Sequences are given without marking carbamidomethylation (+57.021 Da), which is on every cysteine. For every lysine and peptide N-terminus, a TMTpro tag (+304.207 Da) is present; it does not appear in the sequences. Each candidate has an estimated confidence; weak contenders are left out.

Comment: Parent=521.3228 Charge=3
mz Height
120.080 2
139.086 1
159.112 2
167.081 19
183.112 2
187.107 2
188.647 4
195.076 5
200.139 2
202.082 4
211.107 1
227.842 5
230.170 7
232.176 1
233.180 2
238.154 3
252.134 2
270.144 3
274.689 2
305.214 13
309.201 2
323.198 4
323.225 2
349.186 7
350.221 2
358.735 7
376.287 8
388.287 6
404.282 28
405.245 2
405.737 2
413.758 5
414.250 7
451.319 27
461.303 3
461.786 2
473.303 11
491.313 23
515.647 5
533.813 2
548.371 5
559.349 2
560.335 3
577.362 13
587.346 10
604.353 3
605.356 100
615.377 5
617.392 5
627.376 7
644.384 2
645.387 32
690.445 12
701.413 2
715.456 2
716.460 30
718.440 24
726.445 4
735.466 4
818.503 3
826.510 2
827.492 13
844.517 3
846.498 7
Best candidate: VSNLQVS(-h2o)PK
Estimated confidence: highly likely, 90%
PTMs: dehydration on S7
Error: -1.2 ppm
Cleavages seen: 8 of 8
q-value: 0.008
Source protein: Phosphatidylinositol 4-phosphate 3-kinase C2 domain-containing subunit alpha (PIK3C2A, O00443)
Protein positions: 253-261
Protein's organism: Homo sapiens
Residues whose order the peaks leave open: none
Fragment assignments:
* 451.319 = y1
* 548.371 = y2
* 274.689 = y2(2+)
* 617.392 = y3
* 309.201 = y3(2+)
* 716.460 = y4
* 358.735 = y4(2+)
* 844.517 = y5
* 404.282 = b1
* 491.313 = b2
* 605.356 = b3
* 718.440 = b4
* 846.498 = b5
* 350.221 = y4-NH3(2+)
* 826.510 = y5-H2O
* 827.492 = y5-NH3
* 413.758 = y5-H2O(2+)
* 414.250 = y5-NH3(2+)
* 473.303 = b2-H2O
* 587.346 = b3-H2O
* 701.413 = b4-NH3
* 376.287 = a1
* 577.362 = a3
* 690.445 = a4
* 818.503 = a5
* 515.647 = precursor-NH3(3+)
* 139.086 = internal S(-h2o)P-CO
* 167.081 = internal S(-h2o)P
* 202.082 = internal SN
* 305.214 = cleaved tag

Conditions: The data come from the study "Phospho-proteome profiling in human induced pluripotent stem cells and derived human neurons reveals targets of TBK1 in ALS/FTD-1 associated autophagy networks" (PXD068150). Sample from Homo sapiens. Cell pellets lysed in guanidine HCl, reduced, alkylated, LysC/trypsin digested, TMTpro 18-plex labelled and pooled; TiO2 phosphopeptide enrichment with flow-through kept; high-pH reversed-phase fractionation; Orbitrap LC-MS/MS with HCD MS2. Sample conditions: method: TMTpro 18-plex, Orbitrap HCD MS2. Enzymatic digestion was performed using trypsin. The experiment used HCD for fragmentation.